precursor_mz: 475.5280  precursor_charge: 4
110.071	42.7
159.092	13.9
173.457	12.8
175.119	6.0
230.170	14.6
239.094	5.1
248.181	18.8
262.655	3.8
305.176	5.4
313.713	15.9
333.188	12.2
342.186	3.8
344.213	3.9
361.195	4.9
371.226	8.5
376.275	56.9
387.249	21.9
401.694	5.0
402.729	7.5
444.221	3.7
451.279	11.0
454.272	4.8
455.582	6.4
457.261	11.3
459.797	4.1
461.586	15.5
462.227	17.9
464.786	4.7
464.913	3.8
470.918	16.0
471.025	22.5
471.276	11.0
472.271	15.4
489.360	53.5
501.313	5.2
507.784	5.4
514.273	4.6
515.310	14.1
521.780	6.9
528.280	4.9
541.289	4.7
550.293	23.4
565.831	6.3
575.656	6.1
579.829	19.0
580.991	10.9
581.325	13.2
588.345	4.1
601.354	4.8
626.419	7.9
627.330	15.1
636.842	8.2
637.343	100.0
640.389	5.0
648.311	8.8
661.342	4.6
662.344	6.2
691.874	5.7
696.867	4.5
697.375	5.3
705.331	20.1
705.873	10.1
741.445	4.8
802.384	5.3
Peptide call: [TMT6plex]-AK[TMT6plex]DQQEDHLK[TMT6plex]
Reliability: very high
Modified residues: a TMT 6/10/11-plex tag on the N-terminus, a TMT 6/10/11-plex tag on K2 and a TMT 6/10/11-plex tag on K10 | Molecular formula: C74[13C]12H142N19[15N]3O25 | Precursor error: -0.1 ppm | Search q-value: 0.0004 | Source protein: Leucine-rich repeat and coiled-coil domain-containing protein 1 (LRRCC1, Q9C099) | Species: Homo sapiens | Order taken from the database: A1-D3
Marked peaks:
| m/z | ion |
|---|---|
| 637.343 | b7(2+) |
| 376.275 | y1 |
| 489.360 | y2 |
| 110.071 | imm(H) |
| 471.025 | prec-H2O(4+) |
| 387.249 | b3(2+) |
| 579.829 | b6(2+) |
| 470.918 | b8(3+) |
| 313.713 | y3(2+) |
| 230.170 | whole tag |
| 515.310 | b5(2+) |
| 451.279 | b4(2+) |
| 471.276 | prec-NH3(4+) |
| 705.873 | b8(2+) |
| 371.226 | y4(2+) |
| 626.419 | y3 |
| 697.375 | b8-H2O(2+) 13C |
| 601.354 | int K[TMT6plex]DQ |
| 741.445 | y4 |
| 696.867 | b8-H2O(2+) |

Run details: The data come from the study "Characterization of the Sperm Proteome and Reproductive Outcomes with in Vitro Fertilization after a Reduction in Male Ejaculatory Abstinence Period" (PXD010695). Origin (species): Homo sapiens. Recorded for this sample: material: sperm from semen; clinical group: normal. Digestion of the proteins employed trypsin. Note that the data were acquired on Orbitrap Fusion with HCD fragmentation.